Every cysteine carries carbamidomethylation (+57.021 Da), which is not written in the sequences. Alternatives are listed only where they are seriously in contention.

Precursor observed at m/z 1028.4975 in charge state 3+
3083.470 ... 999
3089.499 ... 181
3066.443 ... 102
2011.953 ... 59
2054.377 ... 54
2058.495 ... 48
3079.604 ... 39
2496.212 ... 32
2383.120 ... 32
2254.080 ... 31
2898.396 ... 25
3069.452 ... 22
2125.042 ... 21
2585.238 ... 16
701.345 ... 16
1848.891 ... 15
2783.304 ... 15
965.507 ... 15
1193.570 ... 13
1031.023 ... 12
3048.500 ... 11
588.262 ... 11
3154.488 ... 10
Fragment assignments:
p	3083.470
y16	2011.953
y20	2496.212
y19	2383.120
y18	2254.080
y17	2125.042
b7	701.345
y15	1848.891
y7	965.507
b6	588.262
Top hit: ADLSNSLEEIYVHNM[+15.9949]GESILYQWVEK
Est. probability: 90%
Mods: oxidation on M15
Elemental formula: C137H207N33O46S
Calculated monoisotopic mass: 3082.4594 Da
Mass error: +3.7 ppm
Share of listed intensity explained: 69%
Bond coverage: 7 of 25
Protein: Protein IMPACT (Impact, O55091)
Neutral mass: 3082.471 Da

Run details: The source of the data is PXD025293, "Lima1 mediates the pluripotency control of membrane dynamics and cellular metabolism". Origin (species): Mus musculus. The study examines the role of Lima1 in mouse embryos and pluripotent stem cells, including its control by the naive pluripotency circuit and its function in membrane blebbing and mitochondrial energetics. This proteomics dataset identifies potential Lima1 interactors by proximity-dependent biotinylation followed by enrichment of biotinylated peptides. Conditions of this sample: treatment: proximity-dependent biotinylation of Lima1 interactors; extract: anti-biotin antibody enrichment of biotinylated peptides. The protease used was trypsin. Instrument: timsTOF Pro. Fragment m/z values are singly charged equivalents where a charge could be assigned, and as recorded otherwise.